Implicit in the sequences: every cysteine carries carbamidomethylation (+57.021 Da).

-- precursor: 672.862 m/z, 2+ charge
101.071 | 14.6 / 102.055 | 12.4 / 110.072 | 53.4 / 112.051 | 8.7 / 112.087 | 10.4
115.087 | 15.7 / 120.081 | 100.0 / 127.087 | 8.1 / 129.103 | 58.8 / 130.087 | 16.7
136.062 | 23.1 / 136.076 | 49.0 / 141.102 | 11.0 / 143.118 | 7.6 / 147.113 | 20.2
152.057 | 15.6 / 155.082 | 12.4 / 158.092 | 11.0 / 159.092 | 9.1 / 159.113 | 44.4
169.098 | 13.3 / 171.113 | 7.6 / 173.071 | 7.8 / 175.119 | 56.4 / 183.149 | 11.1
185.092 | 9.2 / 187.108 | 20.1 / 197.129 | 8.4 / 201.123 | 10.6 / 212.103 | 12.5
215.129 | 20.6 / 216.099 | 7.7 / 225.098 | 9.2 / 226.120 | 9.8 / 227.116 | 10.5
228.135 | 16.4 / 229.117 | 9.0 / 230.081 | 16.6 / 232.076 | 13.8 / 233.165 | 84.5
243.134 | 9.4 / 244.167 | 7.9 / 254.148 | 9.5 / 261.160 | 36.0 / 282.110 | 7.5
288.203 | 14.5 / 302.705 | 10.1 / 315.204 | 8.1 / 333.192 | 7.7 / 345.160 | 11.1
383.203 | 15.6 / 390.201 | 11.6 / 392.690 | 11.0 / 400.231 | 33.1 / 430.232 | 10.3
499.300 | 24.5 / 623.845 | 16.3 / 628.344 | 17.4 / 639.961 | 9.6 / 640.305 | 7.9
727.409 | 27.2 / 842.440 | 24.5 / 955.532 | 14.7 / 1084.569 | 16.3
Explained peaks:
y(1): 175.119
y(4): 400.231
y(5): 499.300
y(6): 628.344
y(7): 727.409
y(8): 842.440
y(9): 955.532
y(10): 1084.569
b(2): 261.160
b(3): 390.201
y(1)-NH3: 158.092
y(4)-NH3: 383.203
a(2): 233.165
int PAG: 226.120
imm. E: 102.055
imm. R-NH3: 112.087
imm. F: 120.081
Best candidate: FIELDVEVPAGR
Estimated probability: 99%
Competing matches: none close
PTMs: none | Chemical formula: C61H97N15O19 | Monoisotopic mass: 1343.7085 Da | Organism: Neurospora crassa | Neutral mass: 1343.709 Da | Order taken from the database: F1-I2, P9-G11

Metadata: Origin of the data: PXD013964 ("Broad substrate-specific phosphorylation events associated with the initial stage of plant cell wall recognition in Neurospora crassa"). Taxonomy: Neurospora crassa. The digest was prepared with trypsin. The instrument used was Q Exactive.